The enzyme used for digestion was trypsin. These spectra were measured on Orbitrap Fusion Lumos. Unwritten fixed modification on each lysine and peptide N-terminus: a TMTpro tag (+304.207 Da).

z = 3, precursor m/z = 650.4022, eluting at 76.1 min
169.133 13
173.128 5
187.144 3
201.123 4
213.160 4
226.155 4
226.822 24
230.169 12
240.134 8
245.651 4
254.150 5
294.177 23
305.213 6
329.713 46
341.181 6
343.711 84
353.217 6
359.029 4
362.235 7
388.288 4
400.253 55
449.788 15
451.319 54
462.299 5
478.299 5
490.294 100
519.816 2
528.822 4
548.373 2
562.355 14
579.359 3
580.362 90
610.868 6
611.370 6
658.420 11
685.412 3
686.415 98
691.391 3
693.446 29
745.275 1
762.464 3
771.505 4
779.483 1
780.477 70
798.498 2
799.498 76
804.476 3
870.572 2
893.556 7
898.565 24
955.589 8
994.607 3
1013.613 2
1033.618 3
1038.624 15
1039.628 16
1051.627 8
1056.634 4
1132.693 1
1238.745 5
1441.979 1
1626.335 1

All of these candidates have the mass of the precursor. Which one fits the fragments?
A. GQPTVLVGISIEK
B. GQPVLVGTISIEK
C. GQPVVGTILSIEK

GQPVLVGTISIEK, option B.

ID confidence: 99%
Identified fragments: 173.13: internal IS-28 | 201.12: internal IS | 213.16: internal VL | 305.21: intact tag | 362.24: b1 | 451.32: y1 | 462.30: a2 | 490.29: b2 | 562.36: y2-18 | 580.36: y2 | 658.42: a4 | 686.42: b4 | 693.45: y3 | 762.46: y4-18 | 771.51: a5 | 780.48: y4 | 799.50: b5 | 870.57: a6 | 893.56: y5 | 898.57: b6 | 955.59: b7 | 994.61: y6 | 1033.62: y7-18 | 1038.62: b8-18 | 1039.63: b8-18 isotope | 1051.63: y7 | 1056.63: b8 | 1132.69: y8-18 | 1238.75: b10-18